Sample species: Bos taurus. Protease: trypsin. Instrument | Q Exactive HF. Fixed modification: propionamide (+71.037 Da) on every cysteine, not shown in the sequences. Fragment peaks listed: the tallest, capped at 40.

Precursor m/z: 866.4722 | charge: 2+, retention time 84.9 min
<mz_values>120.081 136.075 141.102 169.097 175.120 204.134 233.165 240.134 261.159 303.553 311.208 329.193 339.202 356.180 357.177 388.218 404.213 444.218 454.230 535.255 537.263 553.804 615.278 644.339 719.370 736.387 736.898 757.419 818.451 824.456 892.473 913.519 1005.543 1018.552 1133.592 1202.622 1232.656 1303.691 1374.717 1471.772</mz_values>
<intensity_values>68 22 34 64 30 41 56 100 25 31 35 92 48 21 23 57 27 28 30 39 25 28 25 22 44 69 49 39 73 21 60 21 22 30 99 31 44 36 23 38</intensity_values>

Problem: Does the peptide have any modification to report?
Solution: No, nothing to report.

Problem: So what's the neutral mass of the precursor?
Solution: Subtract 1.00728 from the m/z and multiply the result by 2: 1730.930 Da.

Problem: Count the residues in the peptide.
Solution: 17 amino acid residues.

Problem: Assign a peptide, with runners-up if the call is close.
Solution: LFPAAVDTVVAIMAEGK
Assignment confidence: high

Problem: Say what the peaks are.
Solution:
| m/z | ion |
|---|---|
| 204.134 | y2 |
| 404.213 | y4 |
| 535.255 | y5 |
| 719.370 | y7 |
| 818.451 | y8 |
| 1018.552 | y10 |
| 1133.592 | y11 |
| 1232.656 | y12 |
| 1303.691 | y13 |
| 1374.717 | y14 |
| 1471.772 | y15 |
| 736.387 | y15++ |
| 261.159 | b2 |
| 233.165 | a2 |
| 141.102 | internal PA-CO |
| 169.097 | internal PA |
| 240.134 | internal PAA |
| 339.202 | internal PAAV |
| 357.177 | internal AAVD |
| 454.230 | internal PAAVD |
| 120.081 | immonium F |

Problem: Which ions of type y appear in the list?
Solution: y2, y4, y5, y7, y8, y10, y11, y12, y13, y14 and y15.